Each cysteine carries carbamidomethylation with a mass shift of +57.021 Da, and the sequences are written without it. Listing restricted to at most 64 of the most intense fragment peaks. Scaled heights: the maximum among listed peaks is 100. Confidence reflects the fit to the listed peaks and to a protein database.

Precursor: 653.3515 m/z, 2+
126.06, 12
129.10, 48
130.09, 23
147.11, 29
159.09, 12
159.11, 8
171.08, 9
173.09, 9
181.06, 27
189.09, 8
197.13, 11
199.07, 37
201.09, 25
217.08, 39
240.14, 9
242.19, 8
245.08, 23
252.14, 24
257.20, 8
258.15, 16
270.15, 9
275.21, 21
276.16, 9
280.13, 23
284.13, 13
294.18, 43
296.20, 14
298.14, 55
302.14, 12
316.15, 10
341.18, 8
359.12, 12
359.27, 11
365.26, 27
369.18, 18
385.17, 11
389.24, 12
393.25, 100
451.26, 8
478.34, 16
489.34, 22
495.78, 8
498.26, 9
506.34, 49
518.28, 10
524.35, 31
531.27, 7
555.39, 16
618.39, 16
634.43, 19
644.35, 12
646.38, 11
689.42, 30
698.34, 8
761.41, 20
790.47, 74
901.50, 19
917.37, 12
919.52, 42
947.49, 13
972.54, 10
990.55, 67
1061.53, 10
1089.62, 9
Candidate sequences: {"ESVAETAQ[Deamidated]TIKK": "confident"}
Mods: deamidation on Q8
Mass error: +4.7 ppm
Intensity explained: 53%
Bonds covered: 9 of 11
From protein: Synapse-associated protein 1 (SYAP1, Q96A49)
Protein positions: 74-85
Protein's organism: Homo sapiens
Precursor neutral mass: 1304.688 Da
Stretches of unproven order: E1-S2, T9-I10
Fragment annotation:
790.47: y(7)
990.55: y(9)
298.14: b(3)-H2O
129.10: y(1)-H2O
919.52: y(8)
217.08: b(2)
199.07: b(2)-H2O
689.42: y(6)
147.11: y(1)
201.09: internal AE
130.09: y(1)-NH3
489.34: y(4)
275.21: y(2)
901.50: y(8)-H2O
369.18: b(4)-H2O
258.15: internal SVA
618.39: y(5)
284.13: internal AET-H2O
302.14: internal AET
644.35: p-H2O^2
316.15: b(3)
972.54: y(9)-H2O
240.14: internal SVA-H2O
173.09: internal TA
1089.62: y(10)
189.09: a(2)
257.20: y(2)-H2O
242.19: internal IK
495.78: y(9)^2
451.26: y(8)-H2O^2

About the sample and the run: Sample source (organism): Homo sapiens. MS/MS fragmentation: HCD.